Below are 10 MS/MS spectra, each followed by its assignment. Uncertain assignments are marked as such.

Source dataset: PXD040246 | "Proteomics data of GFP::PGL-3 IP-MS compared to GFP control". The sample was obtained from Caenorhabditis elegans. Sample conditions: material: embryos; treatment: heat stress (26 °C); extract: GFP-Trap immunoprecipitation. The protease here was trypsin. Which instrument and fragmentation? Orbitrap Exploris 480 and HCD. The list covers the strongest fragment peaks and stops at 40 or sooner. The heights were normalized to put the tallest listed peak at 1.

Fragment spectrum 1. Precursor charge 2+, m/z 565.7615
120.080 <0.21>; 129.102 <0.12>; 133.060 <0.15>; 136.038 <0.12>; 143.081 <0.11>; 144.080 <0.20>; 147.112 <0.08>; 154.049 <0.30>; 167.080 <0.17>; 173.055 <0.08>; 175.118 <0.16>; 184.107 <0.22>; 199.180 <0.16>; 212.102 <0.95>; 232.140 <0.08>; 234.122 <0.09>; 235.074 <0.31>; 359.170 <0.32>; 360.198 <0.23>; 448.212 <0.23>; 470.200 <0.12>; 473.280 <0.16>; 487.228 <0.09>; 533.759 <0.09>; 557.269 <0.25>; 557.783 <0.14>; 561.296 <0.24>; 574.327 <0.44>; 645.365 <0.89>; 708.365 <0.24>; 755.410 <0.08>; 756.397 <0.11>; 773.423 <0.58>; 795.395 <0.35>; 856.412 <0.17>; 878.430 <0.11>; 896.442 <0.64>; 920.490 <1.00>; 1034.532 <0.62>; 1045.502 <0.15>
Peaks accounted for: {"y1 +R": 175.12, "y3 +SE[Carbamidomethyl]": 448.21, "y4 +L": 561.30, "y5 +F": 708.37, "y6 +S": 795.40, "y7 +T": 896.44, "b2 +SM[Oxidation]": 235.07, "y7-H2O": 878.43, "p-CH4SO^2": 533.76, "imm. F": 120.08}
Peptide: SM[Oxidation]TSFLSE[Carbamidomethyl]R
Assignment confidence: 70%
Other candidates: another sequence or form [30%]

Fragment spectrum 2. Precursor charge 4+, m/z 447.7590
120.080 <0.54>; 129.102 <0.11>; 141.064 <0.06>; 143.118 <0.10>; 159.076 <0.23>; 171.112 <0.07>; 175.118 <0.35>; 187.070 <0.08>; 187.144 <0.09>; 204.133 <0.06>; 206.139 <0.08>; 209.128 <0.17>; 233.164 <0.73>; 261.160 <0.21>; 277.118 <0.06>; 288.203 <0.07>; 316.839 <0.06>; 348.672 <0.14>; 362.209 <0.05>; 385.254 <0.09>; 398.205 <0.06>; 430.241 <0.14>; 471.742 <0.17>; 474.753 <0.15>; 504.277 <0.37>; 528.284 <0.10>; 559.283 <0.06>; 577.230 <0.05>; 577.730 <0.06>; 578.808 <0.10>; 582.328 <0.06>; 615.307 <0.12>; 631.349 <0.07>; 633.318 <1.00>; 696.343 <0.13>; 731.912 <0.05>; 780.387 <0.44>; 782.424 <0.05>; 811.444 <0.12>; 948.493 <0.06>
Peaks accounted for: {"y1 +R": 175.12, "y2 +I": 288.20, "y3 +P": 385.25, "y5 +NT[Dehydrated]": 582.33, "y8 +GAT": 811.44, "y9 +H": 948.49, "y9^2": 474.75, "y9^3": 316.84, "y12^2 +SLI": 631.35, "b2-NH3": 209.13}
Peptide: KPTSISLIHGATNT[Dehydrated]PIR
Assignment confidence: 30%
Other candidates: KPTSISLIHGAT[Dehydrated]NTPIR [5%]; another sequence or form [65%]
Too few site-determining ions to place the modification firmly.

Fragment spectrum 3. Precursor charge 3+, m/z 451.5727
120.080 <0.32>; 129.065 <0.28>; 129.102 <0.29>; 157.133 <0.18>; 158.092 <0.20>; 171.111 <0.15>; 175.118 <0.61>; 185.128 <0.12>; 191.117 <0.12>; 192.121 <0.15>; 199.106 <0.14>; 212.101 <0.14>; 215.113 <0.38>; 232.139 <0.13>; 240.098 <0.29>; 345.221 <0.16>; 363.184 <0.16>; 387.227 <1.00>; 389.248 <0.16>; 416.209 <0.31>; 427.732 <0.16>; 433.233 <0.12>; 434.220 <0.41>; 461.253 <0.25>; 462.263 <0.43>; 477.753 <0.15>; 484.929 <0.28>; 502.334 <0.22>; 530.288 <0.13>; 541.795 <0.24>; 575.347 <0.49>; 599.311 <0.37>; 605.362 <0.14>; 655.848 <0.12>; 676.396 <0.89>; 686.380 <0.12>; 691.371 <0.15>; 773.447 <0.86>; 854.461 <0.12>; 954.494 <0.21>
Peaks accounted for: {"y1 +R": 175.12, "y2 +G": 232.14, "y3 +I": 345.22, "y8": 854.46, "y8^2": 427.73, "y1-NH3": 158.09, "y2-NH3": 215.11, "imm. F": 120.08}
Peptide: VNHFPGAFHIGR at M+1
Assignment confidence: 65%
Other candidates: another sequence or form [35%]

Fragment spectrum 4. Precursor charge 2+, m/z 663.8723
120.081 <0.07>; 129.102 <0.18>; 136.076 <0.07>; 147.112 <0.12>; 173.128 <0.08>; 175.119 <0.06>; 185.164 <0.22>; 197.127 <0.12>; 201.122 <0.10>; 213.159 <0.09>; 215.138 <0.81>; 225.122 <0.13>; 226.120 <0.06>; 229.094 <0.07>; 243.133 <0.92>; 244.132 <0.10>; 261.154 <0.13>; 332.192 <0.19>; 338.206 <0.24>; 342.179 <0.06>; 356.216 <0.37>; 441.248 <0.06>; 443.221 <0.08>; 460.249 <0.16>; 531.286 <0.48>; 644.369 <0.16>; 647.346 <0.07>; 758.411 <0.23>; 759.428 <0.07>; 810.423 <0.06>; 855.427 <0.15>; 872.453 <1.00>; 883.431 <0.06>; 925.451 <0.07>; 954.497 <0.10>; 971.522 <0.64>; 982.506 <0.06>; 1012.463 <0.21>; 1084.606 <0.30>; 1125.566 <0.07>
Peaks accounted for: {"y1 +K": 147.11, "y2 +N": 261.15, "y3 +A": 332.19, "y4 +Q": 460.25, "y5 +A": 531.29, "y6 +I": 644.37, "y7 +N": 758.41, "y8 +N": 872.45, "y9 +V": 971.52, "y10 +L": 1084.61, "b2 +EL": 243.13, "b3 +L": 356.22, "y1-H2O": 129.10, "y4-NH3": 443.22, "y8-NH3": 855.43, "y9-NH3": 954.50, "b2-H2O": 225.12, "b3-H2O": 338.21, "a2": 215.14, "int LV-CO": 185.16, "int LV": 213.16, "int NN": 229.09}
Peptide: ELLVNNIAQANK
Assignment confidence: 99%
Backbone bonds with an ion: 10 of 11 | From protein: Guanyl-specific ribonuclease pgl-3 (pgl-3, G5EBV6) | Location: 31-42 | Order not fixed by the main ion series: E1-L2

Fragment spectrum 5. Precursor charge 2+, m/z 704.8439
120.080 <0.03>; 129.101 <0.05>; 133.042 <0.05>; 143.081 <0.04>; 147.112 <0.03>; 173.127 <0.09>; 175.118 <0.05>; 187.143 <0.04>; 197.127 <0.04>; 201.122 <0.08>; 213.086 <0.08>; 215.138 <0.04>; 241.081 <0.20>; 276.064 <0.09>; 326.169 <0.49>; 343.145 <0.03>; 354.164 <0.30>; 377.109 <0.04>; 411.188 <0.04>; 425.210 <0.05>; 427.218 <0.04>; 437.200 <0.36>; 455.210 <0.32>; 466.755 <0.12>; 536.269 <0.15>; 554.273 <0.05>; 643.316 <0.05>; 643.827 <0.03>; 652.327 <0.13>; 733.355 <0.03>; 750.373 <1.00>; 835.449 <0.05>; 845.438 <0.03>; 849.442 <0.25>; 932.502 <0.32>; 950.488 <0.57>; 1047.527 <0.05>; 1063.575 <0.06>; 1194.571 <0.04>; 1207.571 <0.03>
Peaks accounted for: {"y1 +K": 147.11, "y7": 835.45, "y8 +P": 932.50, "y8^2": 466.76, "y9 +D": 1047.53, "b2 +VT": 201.12, "y1-H2O": 129.10, "b3-H2O": 343.15, "a2": 173.13, "imm. F": 120.08, "imm. C(cam)": 133.04}
Peptide: VTC[Carbamidomethyl]DPPTTEIFK at M+1
Assignment confidence: 90%
Backbone bonds with an ion: 5 of 11 | From protein: Anaphase-promoting complex subunit 1 (mat-2, O18191) | Location: 730-741 | Order not fixed by the main ion series: V1-T2, P6-F11

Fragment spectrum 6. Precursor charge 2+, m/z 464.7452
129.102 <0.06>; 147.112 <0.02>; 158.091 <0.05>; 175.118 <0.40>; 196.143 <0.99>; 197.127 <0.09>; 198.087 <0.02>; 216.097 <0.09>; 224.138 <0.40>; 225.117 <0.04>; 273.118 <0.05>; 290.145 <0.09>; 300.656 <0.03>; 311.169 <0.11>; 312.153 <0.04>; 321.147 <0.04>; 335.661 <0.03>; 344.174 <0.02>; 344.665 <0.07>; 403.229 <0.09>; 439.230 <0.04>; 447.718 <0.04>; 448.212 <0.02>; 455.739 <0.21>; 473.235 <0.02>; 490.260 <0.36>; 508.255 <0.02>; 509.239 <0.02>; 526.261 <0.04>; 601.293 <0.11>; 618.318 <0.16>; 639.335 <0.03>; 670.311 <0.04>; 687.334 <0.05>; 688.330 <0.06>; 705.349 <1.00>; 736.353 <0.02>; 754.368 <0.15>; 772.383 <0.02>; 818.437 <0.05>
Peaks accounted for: no ion series assigned
Peptide: unidentified

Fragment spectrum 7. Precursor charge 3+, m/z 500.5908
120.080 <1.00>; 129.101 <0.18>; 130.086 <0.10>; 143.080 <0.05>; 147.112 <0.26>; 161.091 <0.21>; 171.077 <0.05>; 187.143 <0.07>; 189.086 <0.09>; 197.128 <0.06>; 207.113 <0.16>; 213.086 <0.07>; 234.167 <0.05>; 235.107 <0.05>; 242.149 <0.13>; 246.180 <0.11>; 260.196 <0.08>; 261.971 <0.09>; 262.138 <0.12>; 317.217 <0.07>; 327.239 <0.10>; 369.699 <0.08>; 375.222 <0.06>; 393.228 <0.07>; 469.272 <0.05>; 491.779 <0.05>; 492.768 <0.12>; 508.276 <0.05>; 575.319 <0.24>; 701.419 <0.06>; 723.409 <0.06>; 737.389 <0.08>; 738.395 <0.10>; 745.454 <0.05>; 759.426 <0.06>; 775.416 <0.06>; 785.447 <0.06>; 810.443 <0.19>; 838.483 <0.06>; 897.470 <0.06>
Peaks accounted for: {"y1 +K": 147.11, "y2 +D": 262.14, "y3 +I": 375.22, "y6 +NVI": 701.42, "y7 +H": 838.48, "y8^2 +V": 469.27, "y10^2 +PD": 575.32, "b2 +FS": 235.11, "y1-H2O": 129.10, "y1-NH3": 130.09, "a2": 207.11, "int DP": 213.09, "imm. F": 120.08}
Peptide: FSDPDVHNVIIDK at M+1
Assignment confidence: 99%
Backbone bonds with an ion: 8 of 12 | From protein: Structural maintenance of chromosomes protein 6 homolog smc-6 (smc-6, G5EG17) | Location: 598-610 | Order not fixed by the main ion series: F1-S2, P4-D5, N8-I10

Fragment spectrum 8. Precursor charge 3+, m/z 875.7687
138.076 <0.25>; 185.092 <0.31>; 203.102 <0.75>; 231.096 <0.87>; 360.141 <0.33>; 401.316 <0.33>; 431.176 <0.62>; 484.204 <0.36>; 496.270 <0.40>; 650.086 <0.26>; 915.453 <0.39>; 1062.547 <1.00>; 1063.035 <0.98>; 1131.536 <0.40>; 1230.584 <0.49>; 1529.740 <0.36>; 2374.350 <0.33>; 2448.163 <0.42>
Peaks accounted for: {"y9": 915.45, "y11 +TN[Deamidated]": 1131.54, "y12 +V": 1230.58, "y15 +AEV": 1529.74, "y21^2": 1062.55, "b2 +TE": 231.10, "b3 +E": 360.14, "b4 +A": 431.18, "b5-H2O": 484.20, "a2": 203.10}
Peptide: TEEAAPVAEVVAEVVTN[Deamidated]GDKPAENGK
Assignment confidence: 85%
Other candidates: another sequence or form [15%]
Backbone bonds with an ion: 8 of 25 | From protein: RRM domain-containing protein (hrpr-1, Q9NLD1) | Location: 22-47 | Order not fixed by the main ion series: T1-E2, P6-V11, A12-V14, T16-N17, G18-K26

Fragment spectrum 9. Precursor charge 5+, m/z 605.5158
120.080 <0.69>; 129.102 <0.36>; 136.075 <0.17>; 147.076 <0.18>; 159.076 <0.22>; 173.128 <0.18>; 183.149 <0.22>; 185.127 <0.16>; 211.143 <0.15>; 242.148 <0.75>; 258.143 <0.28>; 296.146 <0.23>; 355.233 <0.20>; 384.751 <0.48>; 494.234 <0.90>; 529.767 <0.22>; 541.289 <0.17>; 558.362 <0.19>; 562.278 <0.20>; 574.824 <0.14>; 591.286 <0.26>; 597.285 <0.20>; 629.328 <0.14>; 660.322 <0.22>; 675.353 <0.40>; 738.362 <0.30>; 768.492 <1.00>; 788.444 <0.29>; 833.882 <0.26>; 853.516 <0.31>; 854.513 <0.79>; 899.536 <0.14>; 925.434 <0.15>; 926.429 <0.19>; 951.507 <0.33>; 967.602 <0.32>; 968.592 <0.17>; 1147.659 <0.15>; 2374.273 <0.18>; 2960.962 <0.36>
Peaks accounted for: {"y5": 558.36, "y7 +PI": 768.49, "y7^2": 384.75, "y8 +M": 899.54, "y10 +FT": 1147.66, "b5": 494.23, "b6 +P": 591.29, "b6^2": 296.15, "b7 +F": 738.36, "y1-H2O": 129.10, "y3-NH3": 355.23, "imm. F": 120.08}
Peptide: AHDGLPFNSANPSNKDPIFTMPISVKPK at M+1
Assignment confidence: 85%
Other candidates: another sequence or form [15%]
Backbone bonds with an ion: 7 of 27 | From protein: PIP-1 (spn-4, G5EF02) | Location: 14-41 | Order not fixed by the main ion series: A1-L5, N8-I18, F19-T20, P22-I23, S24-K28

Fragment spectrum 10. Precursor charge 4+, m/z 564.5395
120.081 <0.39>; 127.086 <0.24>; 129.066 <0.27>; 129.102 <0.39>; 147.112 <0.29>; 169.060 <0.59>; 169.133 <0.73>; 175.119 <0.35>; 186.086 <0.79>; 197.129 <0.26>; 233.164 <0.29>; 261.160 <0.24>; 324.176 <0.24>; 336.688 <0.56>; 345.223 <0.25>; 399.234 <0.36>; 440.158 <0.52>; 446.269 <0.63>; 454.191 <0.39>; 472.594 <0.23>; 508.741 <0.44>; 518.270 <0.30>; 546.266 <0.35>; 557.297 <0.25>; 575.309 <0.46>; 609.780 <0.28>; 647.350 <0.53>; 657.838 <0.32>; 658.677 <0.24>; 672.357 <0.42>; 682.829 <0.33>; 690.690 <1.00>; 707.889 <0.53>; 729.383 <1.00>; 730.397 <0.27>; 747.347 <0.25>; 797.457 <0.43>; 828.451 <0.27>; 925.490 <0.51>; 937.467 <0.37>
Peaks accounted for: {"y1 +R": 175.12, "y3 +LG": 345.22, "y4 +T": 446.27, "y5 +E": 575.31, "y6 +P": 672.36, "y6^2": 336.69, "y7 +G": 729.38, "y8 +V": 828.45, "y9 +P": 925.49, "y18^2": 937.47, "y20^3 +PV": 690.69, "y20^4": 518.27, "b2 +GQ": 186.09, "y5-H2O": 557.30, "b2-NH3": 169.06, "int PV-CO": 169.13, "int PV": 197.13}
Peptide: GQPVADTGDPIKIPVGPETLGR plus a calcium ion in place of two protons (+37.947 Da), site not determined
Assignment confidence: 40%
Other candidates: another sequence or form [60%]